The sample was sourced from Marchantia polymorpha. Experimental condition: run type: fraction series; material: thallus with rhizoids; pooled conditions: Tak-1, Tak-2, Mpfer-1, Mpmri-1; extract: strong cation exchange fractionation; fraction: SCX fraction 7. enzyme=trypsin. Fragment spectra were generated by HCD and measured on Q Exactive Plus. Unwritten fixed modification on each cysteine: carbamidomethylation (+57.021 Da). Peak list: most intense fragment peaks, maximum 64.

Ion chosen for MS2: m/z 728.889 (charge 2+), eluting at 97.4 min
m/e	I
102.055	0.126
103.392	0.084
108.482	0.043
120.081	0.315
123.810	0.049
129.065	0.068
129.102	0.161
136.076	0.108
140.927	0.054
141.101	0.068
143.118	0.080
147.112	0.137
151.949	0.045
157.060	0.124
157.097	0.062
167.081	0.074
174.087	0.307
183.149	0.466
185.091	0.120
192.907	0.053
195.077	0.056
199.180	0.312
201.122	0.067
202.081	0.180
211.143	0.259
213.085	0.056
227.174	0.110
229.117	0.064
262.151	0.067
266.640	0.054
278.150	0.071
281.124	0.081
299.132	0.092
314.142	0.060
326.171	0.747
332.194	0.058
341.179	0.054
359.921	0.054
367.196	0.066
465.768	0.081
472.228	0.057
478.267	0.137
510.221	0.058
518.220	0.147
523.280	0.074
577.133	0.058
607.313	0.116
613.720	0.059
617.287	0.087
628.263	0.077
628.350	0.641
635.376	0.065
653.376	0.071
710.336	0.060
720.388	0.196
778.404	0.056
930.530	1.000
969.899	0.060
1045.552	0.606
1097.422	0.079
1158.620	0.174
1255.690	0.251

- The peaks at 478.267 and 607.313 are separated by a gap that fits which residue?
  Peak-to-peak difference 129.046; matches glutamate (E), residue mass 129.043.

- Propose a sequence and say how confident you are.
  #1 NSPLDPILESLMK: 0.99

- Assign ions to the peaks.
  930.530	y8+
326.171	internal PLD
628.350	y11++
1045.552	y9+
183.149	internal PL-CO
199.180	internal IL-CO
174.087	a2+
211.143	internal PL
1255.690	y11+
720.388	y6+
202.081	b2+
129.102	y1-H2O+
478.267	y4+
147.112	y1+
102.055	immonium E
185.091	internal SP
607.313	y5+
227.174	internal IL
299.132	b3+
281.124	b3-H2O+
465.768	y8++
523.280	y9++
167.081	internal SP-H2O
278.150	y2+
201.122	internal SL
229.117	internal LD
157.097	internal SP-CO
510.221	b5-NH3+
213.085	internal DP

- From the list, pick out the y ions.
  y1, y2, y4, y5, y6, y8, y9 and y11.